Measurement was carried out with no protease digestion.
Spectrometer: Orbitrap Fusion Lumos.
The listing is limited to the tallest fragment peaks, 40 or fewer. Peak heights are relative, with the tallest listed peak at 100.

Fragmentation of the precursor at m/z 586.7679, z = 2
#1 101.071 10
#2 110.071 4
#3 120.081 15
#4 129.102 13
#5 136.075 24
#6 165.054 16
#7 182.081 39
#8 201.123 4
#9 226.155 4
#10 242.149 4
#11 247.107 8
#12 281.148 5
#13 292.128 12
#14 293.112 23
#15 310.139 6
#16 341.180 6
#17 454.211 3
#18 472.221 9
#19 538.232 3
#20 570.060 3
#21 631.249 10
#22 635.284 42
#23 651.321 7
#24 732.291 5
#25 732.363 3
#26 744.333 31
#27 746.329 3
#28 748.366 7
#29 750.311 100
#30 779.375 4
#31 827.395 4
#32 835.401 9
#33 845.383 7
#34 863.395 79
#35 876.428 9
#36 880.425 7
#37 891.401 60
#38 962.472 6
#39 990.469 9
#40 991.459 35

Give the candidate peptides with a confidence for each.
DPKMYDLQY
Posterior probability: 0.99

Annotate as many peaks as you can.
101.07 Q immonium | 136.08 Y immonium | 182.08 y1+ | 226.16 int. PK | 242.15 int. LQ | 292.13 y2-H2O+ | 293.11 y2-NH3+ | 310.14 y2+ | 341.18 b3+ | 454.21 b4-H2O+ | 472.22 b4+ | 538.23 int. KMYD | 635.28 b5+ | 748.37 int. PKMYDL | 750.31 b6+ | 835.40 a7+ | 845.38 b7-H2O+ | 863.40 b7+ | 991.46 b8+

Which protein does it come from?
E3 SUMO-protein ligase CBX4 (CBX4, O00257, Homo sapiens), residues 165 to 173.

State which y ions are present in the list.
y1 and y2.